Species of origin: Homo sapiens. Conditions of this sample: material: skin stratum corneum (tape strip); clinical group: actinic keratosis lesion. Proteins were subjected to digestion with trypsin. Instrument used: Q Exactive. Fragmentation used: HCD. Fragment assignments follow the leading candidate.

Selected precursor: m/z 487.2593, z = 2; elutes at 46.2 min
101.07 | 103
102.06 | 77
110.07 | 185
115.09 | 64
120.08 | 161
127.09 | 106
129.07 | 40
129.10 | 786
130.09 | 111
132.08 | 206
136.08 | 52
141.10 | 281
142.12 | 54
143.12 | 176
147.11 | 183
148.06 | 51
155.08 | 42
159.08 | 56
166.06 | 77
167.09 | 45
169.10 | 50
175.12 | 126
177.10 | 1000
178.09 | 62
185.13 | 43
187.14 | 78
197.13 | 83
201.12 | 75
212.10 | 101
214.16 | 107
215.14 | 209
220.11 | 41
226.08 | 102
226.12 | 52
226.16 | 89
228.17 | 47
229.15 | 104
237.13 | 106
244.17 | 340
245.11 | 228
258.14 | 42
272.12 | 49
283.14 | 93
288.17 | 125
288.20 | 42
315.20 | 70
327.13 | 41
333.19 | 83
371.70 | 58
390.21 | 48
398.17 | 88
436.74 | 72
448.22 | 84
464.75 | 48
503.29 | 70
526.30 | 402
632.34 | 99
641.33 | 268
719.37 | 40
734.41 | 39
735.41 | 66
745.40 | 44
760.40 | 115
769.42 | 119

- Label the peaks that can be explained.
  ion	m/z
a_1	177.10
y_1-H2O	129.10
y_5	526.30
y_2	244.17
y_6	641.33
y_1	147.11
immonium F	120.08
y_7	769.42
y_1-NH3	130.09
internal-PNA	283.14
y_2-H2O	226.16
internal-DPNA	398.17
b_3	448.22
b_2	333.19
y_3	315.20
internal-DPN	327.13

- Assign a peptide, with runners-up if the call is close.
  (cam)-FKDPNAPK, probable

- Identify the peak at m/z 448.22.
  m/z 448.22 represents b_3, namely the first 3 residues (FKD), charge 1+.

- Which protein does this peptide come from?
  High mobility group protein B1 (HMGB1, P09429), residues 89 to 96 (other genes whose proteins hold it: 2).

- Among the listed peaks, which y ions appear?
  y1, y2, y3, y5, y6 and y7.